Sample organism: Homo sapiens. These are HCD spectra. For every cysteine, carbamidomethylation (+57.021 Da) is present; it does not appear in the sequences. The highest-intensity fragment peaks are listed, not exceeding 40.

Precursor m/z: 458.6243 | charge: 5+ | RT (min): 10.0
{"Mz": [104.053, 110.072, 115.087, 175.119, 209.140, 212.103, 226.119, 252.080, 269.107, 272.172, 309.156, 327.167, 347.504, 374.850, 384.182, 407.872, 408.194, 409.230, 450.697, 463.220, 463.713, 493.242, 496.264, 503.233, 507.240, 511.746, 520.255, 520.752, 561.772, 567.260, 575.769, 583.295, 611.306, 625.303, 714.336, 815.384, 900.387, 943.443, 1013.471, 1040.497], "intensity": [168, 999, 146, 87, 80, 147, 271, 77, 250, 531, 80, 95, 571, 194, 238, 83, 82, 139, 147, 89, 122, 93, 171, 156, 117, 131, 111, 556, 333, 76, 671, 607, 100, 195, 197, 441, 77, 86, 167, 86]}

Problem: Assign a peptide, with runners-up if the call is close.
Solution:
1. PNYGHGHHIHVPQTMSSHPR - 0.99

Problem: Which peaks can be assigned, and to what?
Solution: 110.072: Imm-H; 575.769: b10^2; 583.295: y5; 347.504: y9^3; 520.752: y9^2; 272.172: y2; 815.384: y7; 561.772: y10-NH3^2; 226.119: int. PQ; 384.182: b10^3; 714.336: y6; 625.303: b11^2; 496.264: y4; 104.053: Imm-M; 1013.471: b9; 450.697: b8^2; 212.103: b2; 409.230: y3; 511.746: y9-H2O^2; 463.713: y8-NH3^2; 507.240: b9^2; 327.167: int. PQT; 463.220: y8-H2O^2; 175.119: y1; 943.443: y8; 1040.497: y9; 408.194: y7^2; 309.156: int. PQT-H2O; 900.387: b8; 567.260: b10-NH3^2

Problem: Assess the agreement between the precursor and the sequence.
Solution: Against the calculated m/z of 458.6227, the error is +3.5 ppm.

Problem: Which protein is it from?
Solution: E3 ubiquitin-protein ligase Arkadia (RNF111, Q6ZNA4), residues 781 to 800.

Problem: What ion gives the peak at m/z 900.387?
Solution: The ion observed at m/z 900.387 is b8. It represents the first 8 residues (PNYGHGHH), charge 1+.

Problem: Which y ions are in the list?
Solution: y1, y2, y3, y4, y5, y6, y7, y8 and y9.